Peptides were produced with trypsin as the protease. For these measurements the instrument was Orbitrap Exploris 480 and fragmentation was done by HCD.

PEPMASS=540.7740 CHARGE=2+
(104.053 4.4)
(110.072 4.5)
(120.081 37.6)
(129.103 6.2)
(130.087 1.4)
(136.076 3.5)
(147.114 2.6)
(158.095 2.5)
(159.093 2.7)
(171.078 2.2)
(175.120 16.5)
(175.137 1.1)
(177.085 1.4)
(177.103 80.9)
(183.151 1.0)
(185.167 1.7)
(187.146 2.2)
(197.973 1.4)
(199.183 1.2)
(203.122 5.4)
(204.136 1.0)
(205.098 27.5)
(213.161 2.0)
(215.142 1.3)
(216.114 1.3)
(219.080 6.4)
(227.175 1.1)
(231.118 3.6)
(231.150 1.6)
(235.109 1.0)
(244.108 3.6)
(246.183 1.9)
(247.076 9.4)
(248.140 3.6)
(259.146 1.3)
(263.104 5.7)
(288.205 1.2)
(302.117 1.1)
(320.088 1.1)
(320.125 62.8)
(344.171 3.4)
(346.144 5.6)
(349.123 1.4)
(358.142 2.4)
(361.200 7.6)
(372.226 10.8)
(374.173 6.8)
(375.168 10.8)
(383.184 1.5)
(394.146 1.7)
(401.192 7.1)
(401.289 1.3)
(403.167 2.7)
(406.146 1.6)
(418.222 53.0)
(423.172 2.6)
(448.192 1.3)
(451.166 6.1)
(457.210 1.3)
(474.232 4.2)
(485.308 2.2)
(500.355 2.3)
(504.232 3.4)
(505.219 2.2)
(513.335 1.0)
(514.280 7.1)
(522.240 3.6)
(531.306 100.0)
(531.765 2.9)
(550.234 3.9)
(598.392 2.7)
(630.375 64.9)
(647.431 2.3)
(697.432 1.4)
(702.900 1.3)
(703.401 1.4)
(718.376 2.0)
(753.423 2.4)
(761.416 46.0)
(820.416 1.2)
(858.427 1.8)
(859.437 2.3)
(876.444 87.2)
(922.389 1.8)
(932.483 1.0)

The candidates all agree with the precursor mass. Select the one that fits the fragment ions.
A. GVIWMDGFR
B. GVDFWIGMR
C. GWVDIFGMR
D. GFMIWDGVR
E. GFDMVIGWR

Result: E, GFDMVIGWR.

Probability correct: 99%
Annotation:
y4: 531.306
y7: 876.444
a2: 177.103
y5: 630.375
b3: 320.125
y3: 418.222
y6: 761.416
imm. F: 120.081
b2: 205.098
y1: 175.120
int. DM: 247.076
y2: 361.200
y4-NH3: 514.280
y3-NH3: 401.192
int. DM-CO: 219.080
b4: 451.166
int. FD: 263.104
int. DMV: 346.144
int. MV-CO: 203.122
imm. M: 104.053
b5: 550.234
int. GW: 244.108
int. MV: 231.118
a5: 522.240
y2-NH3: 344.171
parent-H2O²⁺: 531.765
imm. W: 159.093
a4: 423.172
y1-NH3: 158.095
int. VI: 213.161
y7-H2O: 858.427
int. VI-CO: 185.167
int. FDM: 394.146
int. GW-CO: 216.114
b3-H2O: 302.117
int. FD-CO: 235.109